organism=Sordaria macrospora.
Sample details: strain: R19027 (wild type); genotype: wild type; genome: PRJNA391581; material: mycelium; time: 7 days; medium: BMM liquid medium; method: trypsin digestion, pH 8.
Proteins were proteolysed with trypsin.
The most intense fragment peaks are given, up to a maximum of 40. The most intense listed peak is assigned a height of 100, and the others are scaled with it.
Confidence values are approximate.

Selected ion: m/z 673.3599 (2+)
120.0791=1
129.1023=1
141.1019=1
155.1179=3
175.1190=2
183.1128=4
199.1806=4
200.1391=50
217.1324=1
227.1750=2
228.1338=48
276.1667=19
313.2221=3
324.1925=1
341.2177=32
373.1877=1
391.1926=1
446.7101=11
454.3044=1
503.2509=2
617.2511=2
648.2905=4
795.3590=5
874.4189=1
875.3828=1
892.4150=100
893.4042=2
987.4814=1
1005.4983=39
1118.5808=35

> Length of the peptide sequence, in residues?
The peptide has 11 residues.

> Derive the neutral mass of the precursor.
Neutral mass: 1344.705 Da; formula: (m/z − 1.00728) × 2.

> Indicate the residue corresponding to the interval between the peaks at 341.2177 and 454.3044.
Spacing 113.0867 -> leucine or isoleucine (L/I), residue mass 113.0841.

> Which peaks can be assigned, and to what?
892.4150  y7
200.1391  a2
228.1338  b2
1005.4983  y8
1118.5808  y9
341.2177  b3
276.1667  y2
446.7101  y7²⁺
795.3590  y6
199.1806  II-CO internal
648.2905  y5
313.2221  a3
227.1750  II internal
617.2511  PFQED internal
503.2509  y8²⁺
175.1190  y1
987.4814  y8-H2O
875.3828  y7-NH3
391.1926  y3
373.1877  PFQ internal
120.0791  Imm-F
324.1925  b3-NH3
454.3044  b4

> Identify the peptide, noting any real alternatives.
NIILPFQEDTR, probability 0.99

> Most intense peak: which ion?
The peak at m/z 892.4150 is y7: the last 7 residues (PFQEDTR), charge 1+.

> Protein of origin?
Ankyrin repeat protein nuc-2 (SMACR_06722, A0A8S8ZSB0), residues 626 to 636.

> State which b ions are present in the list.
b2, b3 and b4.

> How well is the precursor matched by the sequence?
Calculated m/z 673.3592 implies an error of +1.1 ppm.